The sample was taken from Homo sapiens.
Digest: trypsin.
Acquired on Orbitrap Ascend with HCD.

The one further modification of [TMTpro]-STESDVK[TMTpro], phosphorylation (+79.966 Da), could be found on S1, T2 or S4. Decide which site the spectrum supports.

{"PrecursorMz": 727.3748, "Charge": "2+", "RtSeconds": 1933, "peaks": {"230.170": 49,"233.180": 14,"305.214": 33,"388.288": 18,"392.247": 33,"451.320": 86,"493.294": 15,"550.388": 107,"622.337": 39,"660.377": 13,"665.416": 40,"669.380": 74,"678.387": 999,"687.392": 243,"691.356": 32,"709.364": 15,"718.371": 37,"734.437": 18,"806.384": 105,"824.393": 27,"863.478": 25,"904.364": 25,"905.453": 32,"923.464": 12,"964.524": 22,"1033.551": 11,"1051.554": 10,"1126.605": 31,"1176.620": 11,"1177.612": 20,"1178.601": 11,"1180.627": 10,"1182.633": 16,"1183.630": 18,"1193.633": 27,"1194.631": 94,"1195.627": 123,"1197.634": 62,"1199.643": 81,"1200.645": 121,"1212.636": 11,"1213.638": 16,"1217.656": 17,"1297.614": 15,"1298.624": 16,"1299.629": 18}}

Looking at b2 at 493.294 and b3 at 622.337, the match is with S4, not with T2. Modification at S4 explains b1 at 392.247, b2 at 493.294 and b3 at 622.337; modification at S1 does not. The modification sits at S4, so the peptide is [TMTpro]-STES[Phospho]DVK[TMTpro].

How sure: very high, 99%
Marked peaks: 305.214 (cleaved tag), 392.247 (b1), 451.320 (y1), 493.294 (b2), 550.388 (y2), 622.337 (b3), 665.416 (y3), 678.387 (precursor-H3PO4++), 691.356 (b4-H3PO4), 718.371 (precursor-H2O++), 734.437 (y4-H3PO4), 806.384 (b5-H3PO4), 863.478 (y5-H3PO4), 904.364 (b5), 905.453 (b6-H3PO4), 964.524 (y6-H3PO4)